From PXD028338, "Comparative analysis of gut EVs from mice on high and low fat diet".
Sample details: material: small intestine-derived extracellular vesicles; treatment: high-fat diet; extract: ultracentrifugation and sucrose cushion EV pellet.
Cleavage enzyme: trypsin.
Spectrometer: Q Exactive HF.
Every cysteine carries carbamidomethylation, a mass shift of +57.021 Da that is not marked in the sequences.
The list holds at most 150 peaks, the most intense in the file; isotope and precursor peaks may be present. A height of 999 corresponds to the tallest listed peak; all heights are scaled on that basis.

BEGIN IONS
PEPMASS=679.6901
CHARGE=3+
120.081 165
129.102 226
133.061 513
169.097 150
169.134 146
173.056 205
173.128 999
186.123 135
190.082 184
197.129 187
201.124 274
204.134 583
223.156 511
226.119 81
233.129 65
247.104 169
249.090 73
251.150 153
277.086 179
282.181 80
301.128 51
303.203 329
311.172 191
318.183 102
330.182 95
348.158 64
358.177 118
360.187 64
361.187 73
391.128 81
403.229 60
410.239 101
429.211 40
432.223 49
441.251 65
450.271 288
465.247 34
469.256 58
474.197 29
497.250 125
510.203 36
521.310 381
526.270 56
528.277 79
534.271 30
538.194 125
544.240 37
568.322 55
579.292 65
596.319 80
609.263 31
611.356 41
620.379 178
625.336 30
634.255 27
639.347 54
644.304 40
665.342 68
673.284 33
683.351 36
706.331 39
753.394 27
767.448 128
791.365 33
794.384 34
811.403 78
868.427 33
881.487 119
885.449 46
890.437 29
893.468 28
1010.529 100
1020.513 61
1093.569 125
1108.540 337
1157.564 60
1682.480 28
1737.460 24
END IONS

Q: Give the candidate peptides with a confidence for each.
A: VPVNWSQVNKPPYPALGGN (very strong)

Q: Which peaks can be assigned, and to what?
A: 133.061 y1, 169.134 a2, 173.056 y2-17, 190.082 y2, 197.129 b2, 247.104 y3, 282.181 PAL internal, 311.172 PVN internal, 358.177 PPY internal, 360.187 y4, 410.239 b4, 429.211 SQVN internal, 497.250 PVNW internal, 526.270 PPYPA internal, 528.277 y6, 568.322 a5, 579.292 b5-17, 596.319 b5, 625.336 b11^2, 639.347 PPYPAL internal, 665.342 b6-18, 683.351 b6, 794.384 b7-17, 811.403 b7, 868.427 y9-17, 885.449 y9